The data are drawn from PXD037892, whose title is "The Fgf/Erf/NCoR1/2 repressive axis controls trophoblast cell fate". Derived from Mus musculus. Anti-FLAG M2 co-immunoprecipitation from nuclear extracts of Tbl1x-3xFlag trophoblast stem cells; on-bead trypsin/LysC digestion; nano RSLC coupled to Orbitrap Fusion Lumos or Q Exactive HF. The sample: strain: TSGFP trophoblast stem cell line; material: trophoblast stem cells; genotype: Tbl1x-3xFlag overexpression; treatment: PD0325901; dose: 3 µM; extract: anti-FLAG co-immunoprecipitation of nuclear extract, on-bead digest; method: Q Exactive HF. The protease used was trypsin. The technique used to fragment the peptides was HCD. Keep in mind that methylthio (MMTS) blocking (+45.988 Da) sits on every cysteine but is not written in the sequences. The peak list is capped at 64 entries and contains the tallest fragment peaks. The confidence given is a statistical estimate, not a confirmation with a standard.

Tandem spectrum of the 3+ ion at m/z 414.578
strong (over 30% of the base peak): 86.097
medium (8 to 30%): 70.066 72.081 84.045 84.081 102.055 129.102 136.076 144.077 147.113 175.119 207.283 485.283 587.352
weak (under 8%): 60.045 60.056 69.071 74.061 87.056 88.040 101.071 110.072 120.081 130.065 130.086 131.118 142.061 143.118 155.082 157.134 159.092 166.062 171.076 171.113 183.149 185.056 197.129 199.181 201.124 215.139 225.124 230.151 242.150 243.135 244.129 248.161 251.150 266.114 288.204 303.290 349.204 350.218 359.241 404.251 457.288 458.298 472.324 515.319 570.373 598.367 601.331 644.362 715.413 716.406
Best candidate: RAISGLEGPLTK - near certain, 99%
Modified residues: none; Calculated mass: 1240.7139 Da; Intensity explained: 58%; Bond coverage: 6 of 11; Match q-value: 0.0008; Organism: Mus musculus; Precursor neutral mass: 1240.712 Da
Peak annotations: imm(S) at 60.045, imm(P) at 70.066, y1++ at 74.061, imm(E-H2O) at 84.045, imm(K-NH3) at 84.081, imm(L/I) at 86.097, imm(E) at 102.055, y1-H2O+ at 129.102, y1-NH3+ at 130.086, int(GL-CO) at 143.118, y1+ at 147.113, int(GP) at 155.082, int(GL) at 171.113, int(LT-H2O) at 197.129, int(IS) at 201.124, int(LT) at 215.139, int(LE-H2O) at 225.124, y2-H2O+ at 230.151, int(LE) at 243.135, y2+ at 248.161, a5+ at 457.288, y4+ at 458.298, b5+ at 485.283, y5+ at 515.319, a6+ at 570.373, b6+ at 598.367, y6+ at 644.362